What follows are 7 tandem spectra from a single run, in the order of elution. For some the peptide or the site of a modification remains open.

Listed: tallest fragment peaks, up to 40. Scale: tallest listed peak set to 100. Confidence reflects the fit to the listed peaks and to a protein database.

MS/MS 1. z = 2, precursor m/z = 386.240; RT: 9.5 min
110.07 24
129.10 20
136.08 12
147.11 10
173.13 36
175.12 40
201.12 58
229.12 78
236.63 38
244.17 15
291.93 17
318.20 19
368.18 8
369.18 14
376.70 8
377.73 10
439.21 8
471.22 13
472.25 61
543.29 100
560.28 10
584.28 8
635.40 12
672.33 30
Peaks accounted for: nothing assigned
Sequence: no peptide assigned

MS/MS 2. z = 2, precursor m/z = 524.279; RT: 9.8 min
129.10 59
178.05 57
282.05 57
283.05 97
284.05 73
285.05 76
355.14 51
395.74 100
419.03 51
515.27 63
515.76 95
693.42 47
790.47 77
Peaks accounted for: nothing assigned
Sequence: not identified

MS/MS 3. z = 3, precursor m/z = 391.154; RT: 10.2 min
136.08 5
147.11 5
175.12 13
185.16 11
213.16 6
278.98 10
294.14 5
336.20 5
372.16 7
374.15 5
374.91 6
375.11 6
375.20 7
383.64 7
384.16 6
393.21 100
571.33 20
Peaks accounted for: nothing assigned
Sequence: unidentified

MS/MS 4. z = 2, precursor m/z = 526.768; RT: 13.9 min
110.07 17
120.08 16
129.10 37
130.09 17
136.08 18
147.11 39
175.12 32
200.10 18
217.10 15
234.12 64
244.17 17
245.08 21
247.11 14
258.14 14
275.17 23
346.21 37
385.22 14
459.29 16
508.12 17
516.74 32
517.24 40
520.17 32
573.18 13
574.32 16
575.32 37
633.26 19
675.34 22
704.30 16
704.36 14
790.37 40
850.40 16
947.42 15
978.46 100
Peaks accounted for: nothing assigned
Sequence: no peptide assigned

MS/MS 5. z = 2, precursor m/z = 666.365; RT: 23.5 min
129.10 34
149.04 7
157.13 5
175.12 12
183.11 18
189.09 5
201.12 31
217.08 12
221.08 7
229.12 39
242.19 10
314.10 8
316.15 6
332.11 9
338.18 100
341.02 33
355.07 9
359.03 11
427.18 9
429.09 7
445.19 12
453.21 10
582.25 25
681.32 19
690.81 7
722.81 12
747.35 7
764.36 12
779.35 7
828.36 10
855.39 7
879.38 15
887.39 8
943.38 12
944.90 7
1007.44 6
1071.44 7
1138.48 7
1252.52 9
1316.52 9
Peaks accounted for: nothing assigned
Sequence: no confident match

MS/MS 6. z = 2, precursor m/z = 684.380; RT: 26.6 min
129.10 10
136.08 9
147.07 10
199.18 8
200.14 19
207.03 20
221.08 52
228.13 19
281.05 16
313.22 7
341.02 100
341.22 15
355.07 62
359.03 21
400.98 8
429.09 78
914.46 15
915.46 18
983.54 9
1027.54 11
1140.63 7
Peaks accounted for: 914.46 y8, 1027.54 y9, 1140.63 y10, 228.13 b2, 341.22 b3, 200.14 a2, 313.22 a3
Sequence: NILIVDDEAPIR
Certainty: probable, 85%
Could also be: none of these (outside chance, 15%)

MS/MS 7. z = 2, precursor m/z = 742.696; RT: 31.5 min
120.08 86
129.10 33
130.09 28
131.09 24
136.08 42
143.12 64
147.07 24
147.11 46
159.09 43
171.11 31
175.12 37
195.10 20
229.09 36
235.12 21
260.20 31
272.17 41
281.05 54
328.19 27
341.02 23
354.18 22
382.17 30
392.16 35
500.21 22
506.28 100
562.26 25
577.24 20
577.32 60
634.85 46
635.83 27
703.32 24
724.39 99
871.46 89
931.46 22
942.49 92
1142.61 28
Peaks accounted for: nothing assigned
Sequence: none found

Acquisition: Recorded for this sample: material: biological traces on historical clothing; extract: SDS-PAGE single band, trypsin digest. The proteins underwent trypsin digestion. The peptides were measured on Orbitrap Astral.